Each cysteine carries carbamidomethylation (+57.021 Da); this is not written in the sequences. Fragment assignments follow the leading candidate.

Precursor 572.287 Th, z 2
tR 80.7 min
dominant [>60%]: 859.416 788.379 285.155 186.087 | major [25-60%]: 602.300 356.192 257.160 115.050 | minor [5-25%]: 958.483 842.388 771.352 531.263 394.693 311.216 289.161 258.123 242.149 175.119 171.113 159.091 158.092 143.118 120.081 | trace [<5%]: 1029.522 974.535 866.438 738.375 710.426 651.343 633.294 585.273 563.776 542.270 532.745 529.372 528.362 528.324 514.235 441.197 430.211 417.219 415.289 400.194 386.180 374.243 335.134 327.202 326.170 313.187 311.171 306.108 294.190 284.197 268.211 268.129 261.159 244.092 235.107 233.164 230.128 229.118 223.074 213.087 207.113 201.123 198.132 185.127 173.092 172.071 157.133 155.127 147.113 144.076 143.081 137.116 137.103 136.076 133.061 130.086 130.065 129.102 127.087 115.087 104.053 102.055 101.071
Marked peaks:
186.09,b2
285.16,b3
859.42,y7
788.38,y6
602.30,y5
356.19,b4
115.05,b1
257.16,a3
531.26,y4
242.15,AVA internal
175.12,y1
958.48,y8
159.09,imm(W)
171.11,AV internal
143.12,AV-CO internal
842.39,y7-NH3
394.69,y6++
289.16,y2
771.35,y6-NH3
258.12,AW internal
158.09,a2
386.18,y6-NH3++
417.22,y3
542.27,b5
585.27,y5-NH3
230.13,AW-CO internal
1029.52,y9
430.21,y7++
101.07,imm(Q)
514.24,y4-NH3
563.78,prec-NH3++
400.19,y3-NH3
Peptide candidates: {"[+43.0058]-AAVAWANQNR": "high, 99%"}
Elemental formula: C48H74N18O15
Calculated mass: 1142.5581 Da
Explained intensity: 83%
Bonds covered: 9 of 9
From protein: Enhancer of mRNA-decapping protein 3 (EDC3, Q96F86)
Position in protein: 427-436
Neutral mass: 1142.559 Da
Stretches of unproven order: none

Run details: The sample comes from Homo sapiens. The sample: material: cells; strain: 143B.TK- and its rho0 derivative (mixed); method: SILAC labelling, Q Exactive; silac mix: rho0 cells versus parental 143B.TK- cells. Proteins were cut into peptides with trypsin. These are HCD spectra.